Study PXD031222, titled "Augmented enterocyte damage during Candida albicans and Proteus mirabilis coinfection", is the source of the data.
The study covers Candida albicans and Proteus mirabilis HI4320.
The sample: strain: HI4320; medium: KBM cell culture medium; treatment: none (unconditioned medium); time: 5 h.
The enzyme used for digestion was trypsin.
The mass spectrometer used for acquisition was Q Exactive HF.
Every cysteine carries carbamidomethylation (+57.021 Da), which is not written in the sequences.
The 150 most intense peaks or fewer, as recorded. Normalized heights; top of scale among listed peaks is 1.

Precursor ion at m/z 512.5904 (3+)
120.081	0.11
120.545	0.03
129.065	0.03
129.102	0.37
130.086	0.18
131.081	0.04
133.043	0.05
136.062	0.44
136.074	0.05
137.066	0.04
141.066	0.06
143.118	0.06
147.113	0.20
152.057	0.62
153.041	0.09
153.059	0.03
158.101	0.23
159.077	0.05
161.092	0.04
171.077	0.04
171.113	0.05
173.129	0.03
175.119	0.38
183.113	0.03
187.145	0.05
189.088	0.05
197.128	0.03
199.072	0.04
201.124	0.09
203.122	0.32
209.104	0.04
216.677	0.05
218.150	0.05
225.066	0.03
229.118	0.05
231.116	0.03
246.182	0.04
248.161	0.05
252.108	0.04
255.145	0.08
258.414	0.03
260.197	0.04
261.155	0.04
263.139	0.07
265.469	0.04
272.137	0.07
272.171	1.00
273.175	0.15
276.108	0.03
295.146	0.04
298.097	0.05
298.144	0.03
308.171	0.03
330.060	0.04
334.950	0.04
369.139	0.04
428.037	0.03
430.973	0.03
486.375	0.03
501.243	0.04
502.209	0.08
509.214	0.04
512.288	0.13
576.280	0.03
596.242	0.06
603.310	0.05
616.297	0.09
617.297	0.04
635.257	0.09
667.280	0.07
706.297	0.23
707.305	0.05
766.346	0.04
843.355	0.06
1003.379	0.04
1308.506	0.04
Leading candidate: ASEGNHAVVAVNDPR, probability 99%
Modifications: none | Molecular formula: C63H102N22O23 | Matched intensity: 28% | Bonds covered: 7 of 14 | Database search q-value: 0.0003 | Organism: Proteus mirabilis
Labelled peaks: {"272.171": "y2", "175.119": "y1", "273.175": "y2 iso1", "255.145": "y2-NH3", "667.280": "b7", "141.066": "b2-H2O", "596.242": "b6", "159.077": "b2", "501.243": "y4", "131.081": "a2", "766.346": "b8", "308.171": "int(HAV)"}